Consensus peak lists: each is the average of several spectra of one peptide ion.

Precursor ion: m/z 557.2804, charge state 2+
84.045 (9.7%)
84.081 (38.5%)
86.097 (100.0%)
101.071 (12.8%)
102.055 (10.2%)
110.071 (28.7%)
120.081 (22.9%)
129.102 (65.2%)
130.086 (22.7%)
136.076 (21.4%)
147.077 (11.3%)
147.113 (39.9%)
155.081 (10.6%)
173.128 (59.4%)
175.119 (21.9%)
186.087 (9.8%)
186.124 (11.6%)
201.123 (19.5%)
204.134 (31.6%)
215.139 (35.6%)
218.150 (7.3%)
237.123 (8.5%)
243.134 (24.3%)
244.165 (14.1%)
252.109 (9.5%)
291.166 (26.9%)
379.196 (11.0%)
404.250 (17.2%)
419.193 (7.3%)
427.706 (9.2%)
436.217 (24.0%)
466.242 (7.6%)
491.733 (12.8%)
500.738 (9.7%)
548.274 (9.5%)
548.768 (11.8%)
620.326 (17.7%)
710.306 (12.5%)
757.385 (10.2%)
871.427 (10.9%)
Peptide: LENHTDISGK - 99%
Explained intensity: 82% | Bonds covered: 8 of 9 | Protein match: Magnesium-transporting ATPase, P-type 1 (mgtA, P0ABB8) | Residues: 385-394 | Organism: Escherichia coli | Order not shown by the fragments: T5-D6
Peak identities: immonium L/I = 86.097, y1-H2O = 129.102, internal IS-CO = 173.128, y1 = 147.113, immonium K-NH3 = 84.081, a2 = 215.139, y2 = 204.134, immonium H = 110.071, y3 = 291.166, b2 = 243.134, y8²⁺ = 436.217, y1-NH3 = 130.086, internal IS = 201.123, y6 = 620.326, y4 = 404.250, y9-H2O²⁺ = 491.733, b6 = 710.306, precursor-NH3²⁺ = 548.768, y2-H2O = 186.124, y7²⁺ = 379.196, y8 = 871.427, immonium E = 102.055, y7 = 757.385, immonium E-H2O = 84.045, y9²⁺ = 500.738, precursor-H2O²⁺ = 548.274, internal NH = 252.109, y8-NH3²⁺ = 427.706

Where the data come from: In terms of species, the sample is from Escherichia coli. The peptide ions were fragmented by HCD.